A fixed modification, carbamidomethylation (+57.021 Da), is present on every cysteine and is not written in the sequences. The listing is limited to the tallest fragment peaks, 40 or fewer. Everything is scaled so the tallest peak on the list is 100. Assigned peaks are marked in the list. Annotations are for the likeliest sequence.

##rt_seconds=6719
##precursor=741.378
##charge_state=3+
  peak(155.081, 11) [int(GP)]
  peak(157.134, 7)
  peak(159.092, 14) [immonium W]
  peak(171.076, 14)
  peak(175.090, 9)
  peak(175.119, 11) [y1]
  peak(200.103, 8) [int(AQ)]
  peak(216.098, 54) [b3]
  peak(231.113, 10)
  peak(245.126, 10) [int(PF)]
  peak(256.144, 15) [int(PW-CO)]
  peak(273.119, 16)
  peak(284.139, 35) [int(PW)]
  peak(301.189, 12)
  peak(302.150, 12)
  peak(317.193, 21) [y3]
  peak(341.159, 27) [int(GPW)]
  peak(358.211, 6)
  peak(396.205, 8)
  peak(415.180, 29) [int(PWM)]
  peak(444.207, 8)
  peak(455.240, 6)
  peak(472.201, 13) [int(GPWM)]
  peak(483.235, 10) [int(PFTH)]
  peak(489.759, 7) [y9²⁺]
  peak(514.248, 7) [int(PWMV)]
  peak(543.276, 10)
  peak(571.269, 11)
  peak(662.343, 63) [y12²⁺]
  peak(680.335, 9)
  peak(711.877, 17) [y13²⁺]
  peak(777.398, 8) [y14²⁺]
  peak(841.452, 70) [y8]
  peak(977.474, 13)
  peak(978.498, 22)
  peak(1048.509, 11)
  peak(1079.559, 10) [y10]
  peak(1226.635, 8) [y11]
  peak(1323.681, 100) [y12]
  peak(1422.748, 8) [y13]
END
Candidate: SGAIGPWMVPFTHPAQIDAAR
Match confidence: 99%
PTMs: none
Molecular formula: C101H152N28O27S
Calculated monoisotopic mass: 2221.1102 Da
Bond coverage: 10 of 20
Protein: Fumarylacetoacetate hydrolase family protein (SPOA0025, Q5LLJ3)
Species: Ruegeria pomeroyi
Order not fixed by the main ion series: S1-A3, I4-W7, P14-D18

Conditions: Species listed for the study: Alteromonas macleodii and Ruegeria pomeroyi DSS-3. Experimental condition: strain: DSS-3; material: cells; medium: glucose + acetate. Proteins were proteolysed with trypsin. The mass spectrometer was Orbitrap Fusion.